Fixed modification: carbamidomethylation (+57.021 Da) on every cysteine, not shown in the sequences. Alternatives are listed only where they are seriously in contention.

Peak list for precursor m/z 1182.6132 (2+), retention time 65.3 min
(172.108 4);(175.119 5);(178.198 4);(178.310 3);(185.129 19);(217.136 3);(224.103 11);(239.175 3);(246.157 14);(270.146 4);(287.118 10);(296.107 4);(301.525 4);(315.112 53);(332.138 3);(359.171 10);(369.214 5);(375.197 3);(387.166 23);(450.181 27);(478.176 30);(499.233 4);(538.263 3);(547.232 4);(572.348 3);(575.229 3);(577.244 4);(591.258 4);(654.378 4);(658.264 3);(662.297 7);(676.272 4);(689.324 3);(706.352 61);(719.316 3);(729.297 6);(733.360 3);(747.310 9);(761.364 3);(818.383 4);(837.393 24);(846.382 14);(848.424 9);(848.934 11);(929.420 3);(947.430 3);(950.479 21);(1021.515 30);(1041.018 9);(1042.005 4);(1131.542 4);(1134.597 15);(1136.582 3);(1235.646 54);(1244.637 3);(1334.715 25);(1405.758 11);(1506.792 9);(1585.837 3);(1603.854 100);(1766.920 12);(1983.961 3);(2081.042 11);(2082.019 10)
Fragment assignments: 175.119 = y(1), 185.129 = b(2), 246.157 = y(2), 270.146 = int(PTA), 315.112 = int(PGC), 369.214 = int(PTAV), 375.197 = y(3), 478.176 = int(PGCY), 538.263 = y(4), 575.229 = int(PGCYP), 676.272 = int(PGCYPT), 689.324 = y(6)-17, 706.352 = y(6), 761.364 = b(7), 837.393 = y(7), 950.479 = y(8), 1021.515 = y(9), 1041.018 = y(19)^2, 1134.597 = y(10), 1235.646 = y(11), 1334.715 = y(12), 1405.758 = y(13), 1506.792 = y(14), 1585.837 = y(15)-18, 1603.854 = y(15), 1766.920 = y(16), 1983.961 = y(18), 2081.042 = y(19)
Leading candidate: IAVPGCYPTAVTLALMPAYEAR
Assignment confidence: 99%
PTMs: only the fixed ones; Elemental formula: C107H170N26O30S2; Calculated mass: 2363.2018 Da; Precursor error: +4.3 ppm; Bonds covered: 18 of 21; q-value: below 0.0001

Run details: The sample was sourced from Streptomyces peucetius subsp. caesius. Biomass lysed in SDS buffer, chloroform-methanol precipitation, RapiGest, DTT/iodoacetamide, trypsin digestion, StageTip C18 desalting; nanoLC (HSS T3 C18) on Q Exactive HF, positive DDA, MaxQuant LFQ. The protease used was trypsin. Which instrument and fragmentation? Q Exactive HF and HCD.